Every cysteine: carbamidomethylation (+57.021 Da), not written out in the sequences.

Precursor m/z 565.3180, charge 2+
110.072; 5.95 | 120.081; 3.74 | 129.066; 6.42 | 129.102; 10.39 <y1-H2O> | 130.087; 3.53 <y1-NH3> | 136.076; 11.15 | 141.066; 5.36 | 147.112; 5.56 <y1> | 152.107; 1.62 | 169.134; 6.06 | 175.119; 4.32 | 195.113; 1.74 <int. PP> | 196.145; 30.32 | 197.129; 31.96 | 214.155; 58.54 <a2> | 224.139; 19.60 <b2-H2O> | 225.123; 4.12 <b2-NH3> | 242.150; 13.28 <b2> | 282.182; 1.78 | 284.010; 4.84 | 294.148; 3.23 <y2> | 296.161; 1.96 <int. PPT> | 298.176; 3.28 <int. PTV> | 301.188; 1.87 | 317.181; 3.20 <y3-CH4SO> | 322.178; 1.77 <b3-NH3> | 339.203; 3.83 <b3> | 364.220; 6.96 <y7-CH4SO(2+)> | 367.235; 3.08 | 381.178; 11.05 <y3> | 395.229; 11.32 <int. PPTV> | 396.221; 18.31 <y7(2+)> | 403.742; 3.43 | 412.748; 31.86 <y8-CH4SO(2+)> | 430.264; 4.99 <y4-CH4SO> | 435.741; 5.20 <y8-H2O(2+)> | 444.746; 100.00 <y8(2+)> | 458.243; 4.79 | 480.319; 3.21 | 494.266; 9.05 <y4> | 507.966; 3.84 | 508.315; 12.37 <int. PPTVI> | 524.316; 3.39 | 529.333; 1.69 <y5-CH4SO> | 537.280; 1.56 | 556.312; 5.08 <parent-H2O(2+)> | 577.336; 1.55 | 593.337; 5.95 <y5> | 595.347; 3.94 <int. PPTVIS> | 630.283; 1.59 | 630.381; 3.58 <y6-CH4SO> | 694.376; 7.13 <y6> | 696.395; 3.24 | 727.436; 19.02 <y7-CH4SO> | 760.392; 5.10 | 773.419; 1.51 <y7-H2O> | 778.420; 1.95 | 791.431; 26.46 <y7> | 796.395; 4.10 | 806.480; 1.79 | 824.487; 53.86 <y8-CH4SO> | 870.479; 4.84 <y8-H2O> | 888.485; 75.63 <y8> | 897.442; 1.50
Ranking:
1. QLPPTVISM[Oxidation]K (confidence 99%)
Monoisotopic mass: 1128.6213 Da; Error: +0.1 ppm

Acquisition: Organism: Homo sapiens. Protease used: trypsin. The spectra were recorded with HCD fragmentation.